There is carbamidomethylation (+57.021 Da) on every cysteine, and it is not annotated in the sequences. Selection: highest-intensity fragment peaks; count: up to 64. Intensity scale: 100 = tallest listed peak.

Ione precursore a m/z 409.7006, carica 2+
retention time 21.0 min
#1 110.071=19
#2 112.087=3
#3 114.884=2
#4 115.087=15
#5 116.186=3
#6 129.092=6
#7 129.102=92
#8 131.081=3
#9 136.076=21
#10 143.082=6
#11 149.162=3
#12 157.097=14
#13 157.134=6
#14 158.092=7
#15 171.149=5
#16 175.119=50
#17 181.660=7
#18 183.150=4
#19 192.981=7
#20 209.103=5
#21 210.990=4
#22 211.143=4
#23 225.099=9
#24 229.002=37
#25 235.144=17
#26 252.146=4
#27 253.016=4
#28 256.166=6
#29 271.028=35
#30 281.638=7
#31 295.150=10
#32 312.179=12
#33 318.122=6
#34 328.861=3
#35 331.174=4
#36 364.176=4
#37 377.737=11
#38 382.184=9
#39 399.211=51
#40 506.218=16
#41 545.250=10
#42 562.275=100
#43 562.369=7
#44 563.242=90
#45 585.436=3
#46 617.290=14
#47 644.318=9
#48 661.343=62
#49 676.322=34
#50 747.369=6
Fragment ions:
ion	m/z
imm(R-NH3)	112.087
a2	115.087
b2	143.082
y1-NH3	158.092
y1	175.119
b3	256.166
y2-NH3	318.122
y4	506.218
y5	563.242
y6	676.322
y7	747.369
Assignment: AALGGNCR (prob. 0.99)
Mods: only the fixed ones
Chemical formula: C31H55N13O11S
Calculated monoisotopic mass: 817.3865 Da
Precursor mass error: +0.2 ppm
Share of listed intensity explained: 27%
Cleavages seen: 5 of 7
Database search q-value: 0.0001
Precursor neutral mass: 817.387 Da

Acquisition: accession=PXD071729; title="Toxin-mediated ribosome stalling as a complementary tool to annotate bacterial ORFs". The origin of the sample is Mycobacterium tuberculosis H37Rv. Digest: trypsin. Tandem mass spectra were obtained on Orbitrap Eclipse.